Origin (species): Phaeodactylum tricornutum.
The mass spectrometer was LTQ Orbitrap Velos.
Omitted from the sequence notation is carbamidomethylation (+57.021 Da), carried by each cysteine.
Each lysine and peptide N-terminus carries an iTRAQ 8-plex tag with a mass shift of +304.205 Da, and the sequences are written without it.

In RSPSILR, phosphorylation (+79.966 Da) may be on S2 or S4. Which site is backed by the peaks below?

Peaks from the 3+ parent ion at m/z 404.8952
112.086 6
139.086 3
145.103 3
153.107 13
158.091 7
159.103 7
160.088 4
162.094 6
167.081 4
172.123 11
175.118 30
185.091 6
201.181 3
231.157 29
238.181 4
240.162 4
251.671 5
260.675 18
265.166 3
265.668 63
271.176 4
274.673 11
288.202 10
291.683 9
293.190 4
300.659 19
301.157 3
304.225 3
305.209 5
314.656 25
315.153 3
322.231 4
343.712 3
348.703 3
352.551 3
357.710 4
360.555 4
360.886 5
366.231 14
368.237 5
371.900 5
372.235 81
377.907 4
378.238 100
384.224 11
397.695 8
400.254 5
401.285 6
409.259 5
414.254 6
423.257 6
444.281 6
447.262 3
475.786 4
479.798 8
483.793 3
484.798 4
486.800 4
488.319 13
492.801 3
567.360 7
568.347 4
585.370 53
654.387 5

site: S2 | peptide: RS(ph)PSILR. Putting the modification on S2 matches b2(2+) at 314.656, y4 at 488.319 and y5 at 585.370; putting it on S4 does not.

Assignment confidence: 99%
Labelled peaks:
- 372.235: precursor-H3PO4(3+)
- 265.668: b2-H3PO4(2+)
- 585.370: y5
- 175.118: y1
- 231.157: b1(2+)
- 314.656: b2(2+)
- 488.319: y4
- 288.202: y2
- 397.695: b4-H2O(2+)
- 567.360: y5-H2O
- 158.091: y1-NH3
- 414.254: b5-H3PO4(2+)
- 401.285: y3
- 185.091: PS internal
- 112.086: Imm-R-NH3
- 654.387: y6-H3PO4
- 305.209: tag ion
- 293.190: y5(2+)
- 357.710: b4-H3PO4(2+)
- 271.176: y2-NH3
- 167.081: PS-H2O internal
- 568.347: y5-NH3
- 315.153: b2(2+) isotope